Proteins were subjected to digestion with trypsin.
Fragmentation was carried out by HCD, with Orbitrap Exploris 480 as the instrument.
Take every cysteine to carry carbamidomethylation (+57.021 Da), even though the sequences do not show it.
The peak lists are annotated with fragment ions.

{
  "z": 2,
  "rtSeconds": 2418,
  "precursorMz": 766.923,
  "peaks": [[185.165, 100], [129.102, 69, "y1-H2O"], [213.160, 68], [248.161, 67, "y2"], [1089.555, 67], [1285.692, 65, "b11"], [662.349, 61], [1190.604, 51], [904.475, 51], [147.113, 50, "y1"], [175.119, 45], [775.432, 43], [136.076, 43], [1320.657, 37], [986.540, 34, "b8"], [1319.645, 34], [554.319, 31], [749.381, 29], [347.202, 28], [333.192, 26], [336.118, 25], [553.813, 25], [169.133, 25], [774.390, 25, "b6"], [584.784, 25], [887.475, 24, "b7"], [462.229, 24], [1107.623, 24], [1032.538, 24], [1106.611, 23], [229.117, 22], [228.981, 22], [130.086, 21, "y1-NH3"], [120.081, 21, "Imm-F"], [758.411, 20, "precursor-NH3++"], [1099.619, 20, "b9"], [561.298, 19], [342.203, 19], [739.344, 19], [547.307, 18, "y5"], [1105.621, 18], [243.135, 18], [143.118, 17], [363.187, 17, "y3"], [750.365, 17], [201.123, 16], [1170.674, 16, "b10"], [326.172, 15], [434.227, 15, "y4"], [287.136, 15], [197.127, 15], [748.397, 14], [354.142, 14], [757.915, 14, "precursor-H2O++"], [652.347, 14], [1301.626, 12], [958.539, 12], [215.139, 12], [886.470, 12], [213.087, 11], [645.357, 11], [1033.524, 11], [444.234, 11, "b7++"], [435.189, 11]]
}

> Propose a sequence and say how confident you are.
LREFNNIVLADTK
Assignment confidence: very high, 98%
Apparently also in the isolation window: VLETGQEITVDATR, charge 2, m/z 766.40; its peaks: y1 175.119, b2 213.160, b3 342.203, y3 347.202, y4 462.229, y5 561.298, y6 662.349, y7 775.432, y8 904.475, y9 1032.538, y10 1089.555, y11 1190.604, y12 1319.645